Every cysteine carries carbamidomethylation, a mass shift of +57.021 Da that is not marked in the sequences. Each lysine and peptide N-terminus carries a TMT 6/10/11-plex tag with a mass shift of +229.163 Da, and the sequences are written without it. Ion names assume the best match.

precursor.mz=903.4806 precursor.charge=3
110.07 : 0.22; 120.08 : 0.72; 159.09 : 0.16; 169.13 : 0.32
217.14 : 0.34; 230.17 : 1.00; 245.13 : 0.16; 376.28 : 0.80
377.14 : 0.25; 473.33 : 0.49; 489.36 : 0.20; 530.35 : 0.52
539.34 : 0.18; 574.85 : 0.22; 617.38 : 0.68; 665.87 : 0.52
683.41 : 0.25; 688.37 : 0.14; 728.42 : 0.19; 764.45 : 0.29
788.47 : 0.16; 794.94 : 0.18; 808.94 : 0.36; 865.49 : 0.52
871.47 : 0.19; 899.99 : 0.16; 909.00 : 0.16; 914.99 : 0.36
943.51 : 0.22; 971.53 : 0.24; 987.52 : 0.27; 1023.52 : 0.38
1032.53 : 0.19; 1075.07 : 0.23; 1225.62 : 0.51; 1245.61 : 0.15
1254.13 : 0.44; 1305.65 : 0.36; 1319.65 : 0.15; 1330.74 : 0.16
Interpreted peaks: 376.28 y1+, 728.42 y4+, 574.85 y8++, 688.37 b4+, 987.52 b7+, 110.07 H immonium, 159.09 W immonium, 230.17 intact tag
Proposed peptides:
* SIEELADWDGQSPPIISHQK - 90%
PTMs: only the fixed ones | Calculated mass: 2707.4223 Da | Precursor error: -0.9 ppm | Intensity explained: 23% | Backbone bonds with an ion: 5 of 19 | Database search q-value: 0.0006 | From protein: Dihydropyrimidine dehydrogenase [NADP(+)] (Dpyd, Q8CHR6) | Location: 842-861 | Neutral mass: 2707.420 Da | Stretches of unproven order: S1-E4, L5-D7, W8-S12, P13-I16, S17-Q19

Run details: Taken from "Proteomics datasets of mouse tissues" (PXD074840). Sample: Mus musculus. Experimental condition: strain: C57BL/6N; sex: male and female mixed in TMT set. Digestion: trypsin. Instrument used: Orbitrap Exploris 240. Fragmentation used: HCD.